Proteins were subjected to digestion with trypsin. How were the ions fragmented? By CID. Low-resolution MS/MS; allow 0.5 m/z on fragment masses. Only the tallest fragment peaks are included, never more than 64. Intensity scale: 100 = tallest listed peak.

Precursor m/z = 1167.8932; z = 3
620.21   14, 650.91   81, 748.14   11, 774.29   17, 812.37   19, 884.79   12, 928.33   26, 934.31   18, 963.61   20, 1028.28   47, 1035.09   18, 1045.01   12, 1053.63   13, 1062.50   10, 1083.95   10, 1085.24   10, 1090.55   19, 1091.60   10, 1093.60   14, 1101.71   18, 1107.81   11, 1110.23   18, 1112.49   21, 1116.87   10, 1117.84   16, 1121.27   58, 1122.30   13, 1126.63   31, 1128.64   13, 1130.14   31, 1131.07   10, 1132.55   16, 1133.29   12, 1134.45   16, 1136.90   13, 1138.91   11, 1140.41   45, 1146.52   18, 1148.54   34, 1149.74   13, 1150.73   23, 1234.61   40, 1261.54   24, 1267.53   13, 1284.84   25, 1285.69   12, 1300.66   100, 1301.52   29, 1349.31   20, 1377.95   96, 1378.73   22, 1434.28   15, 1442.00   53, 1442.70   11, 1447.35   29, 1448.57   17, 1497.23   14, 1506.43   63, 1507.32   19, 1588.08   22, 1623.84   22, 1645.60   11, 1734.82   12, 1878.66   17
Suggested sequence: DPDYEQGETLLWEASGSPLIPLSEFSHPSTAK
Confidence: 0.99
Also possible: none found
Modified residues: none
Theoretical neutral mass: 3500.6624 Da
Error: -1.3 ppm
Cleavages seen: 18 of 31
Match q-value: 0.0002
Precursor neutral mass: 3500.658 Da
Order taken from the database: D1-P2, G16-S17, P18-L19, P21-L22, S23-K32
Peaks accounted for: 620.21 b5, 650.91 y12++, 748.14 b6 or y21+++, 884.79 y17++, 928.33 y18++, 934.31 b8, 963.61 y19++, 1028.28 y20++, 1045.01 b19++, 1090.55 y10, 1091.60 y10 M+1, 1101.71 b20++, 1121.27 y21++, 1148.54 b10, 1149.74 b10 M+1, 1234.61 y23++, 1261.54 b11, 1284.84 y24++, 1300.66 y12, 1301.52 y12 M+1, 1349.31 y25++, 1377.95 y26++, 1442.00 y27++, 1497.23 y28-H2O++, 1506.43 y28++, 1588.08 y29++, 1623.84 y15, 1645.60 y30++, 1734.82 b15, 1878.66 b17